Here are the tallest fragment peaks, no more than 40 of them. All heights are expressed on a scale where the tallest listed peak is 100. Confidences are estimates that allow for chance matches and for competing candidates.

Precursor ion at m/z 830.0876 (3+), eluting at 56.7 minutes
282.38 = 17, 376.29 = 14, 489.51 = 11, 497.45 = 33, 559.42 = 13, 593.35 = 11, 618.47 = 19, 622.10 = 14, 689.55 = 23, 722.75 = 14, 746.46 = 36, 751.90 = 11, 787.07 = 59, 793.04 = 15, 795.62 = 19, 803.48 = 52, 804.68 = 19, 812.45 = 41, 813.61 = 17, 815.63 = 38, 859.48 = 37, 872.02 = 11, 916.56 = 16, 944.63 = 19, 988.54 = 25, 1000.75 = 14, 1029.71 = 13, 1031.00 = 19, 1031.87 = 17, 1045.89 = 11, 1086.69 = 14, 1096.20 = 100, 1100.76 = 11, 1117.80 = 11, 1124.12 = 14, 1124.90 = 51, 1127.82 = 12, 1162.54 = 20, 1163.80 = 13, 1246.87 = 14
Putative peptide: (+57.02)-IKELTERAEDEEEINAELTAK
Est. probability: 10%
Alternative assignments: IKE(+57.02)LTERAEDEEEINAELTAK 10%; IK(+57.02)ELTERAEDEEEINAELTAK 10%; something else 70%
Observed mass: 2487.241 Da
Labelled peaks, assuming the first: 815.63 is b13(2+), 859.48 is y8, 746.46 is y7, 988.54 is y9, 1162.54 is b20-H2O(2+), 1031.00 is y18(2+), 1086.69 is y19-H2O(2+), 1246.87 is y11, 622.10 is b10(2+), 559.42 is y10(2+), 872.02 is b14(2+), 1117.80 is y10

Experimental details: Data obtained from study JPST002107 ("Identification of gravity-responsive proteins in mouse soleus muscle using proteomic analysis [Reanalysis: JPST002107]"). The sample originates from Mus musculus. The peptides result from digestion with trypsin. The instrument was LTQ Orbitrap Elite, and the fragmentation method was CID. Fragment m/z values are accurate only to about 0.5.